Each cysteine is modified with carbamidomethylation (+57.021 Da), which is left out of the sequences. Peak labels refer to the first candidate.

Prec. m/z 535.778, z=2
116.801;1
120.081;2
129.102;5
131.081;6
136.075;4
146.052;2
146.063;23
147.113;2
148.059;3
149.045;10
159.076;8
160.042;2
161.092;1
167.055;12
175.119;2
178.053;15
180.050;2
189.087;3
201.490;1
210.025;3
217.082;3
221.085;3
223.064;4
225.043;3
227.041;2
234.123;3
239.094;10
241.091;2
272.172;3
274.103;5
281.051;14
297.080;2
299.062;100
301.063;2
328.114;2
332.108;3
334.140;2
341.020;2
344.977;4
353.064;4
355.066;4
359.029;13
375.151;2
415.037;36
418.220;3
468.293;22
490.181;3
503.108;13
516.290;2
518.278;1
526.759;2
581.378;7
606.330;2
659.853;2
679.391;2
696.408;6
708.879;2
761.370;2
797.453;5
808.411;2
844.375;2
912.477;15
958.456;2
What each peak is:
131.081	a2
159.076	b2
175.119	y1
272.172	y2
274.103	b3
375.151	b4
468.293	y4
490.181	b5
581.378	y5
696.408	y6
797.453	y7
912.477	y8
Candidates:
1) SADTDLPVPR	0.99
Chemical formula: C45H75N13O17; Calculated mass: 1069.5404 Da; Matched intensity: 20%; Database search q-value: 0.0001; Protein match: Protein NPAT (Npat, Q8BMA5); Protein positions: 1254-1263; Neutral mass: 1069.541 Da

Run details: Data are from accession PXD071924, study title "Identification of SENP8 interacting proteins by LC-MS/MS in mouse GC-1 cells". Organism: Mus musculus. Anti-Flag immunoprecipitation from transfected GC-1 cell lysates, SDS-PAGE, in-gel reduction, alkylation and tryptic digestion, C18 StageTip cleanup; nanoLC (Easy-nLC 1200) on Orbitrap Fusion Lumos, data-dependent HCD, label-free quantification. Sample conditions: strain: GC-1 spermatogonial cell line; material: cell lysate; genotype: Flag-SENP8 overexpression; extract: anti-Flag immunoprecipitation, in-gel digest. Digestion was done with trypsin. MS instrument: Orbitrap Fusion Lumos. The software merged each recognised isotope cluster into one peak at charge 1.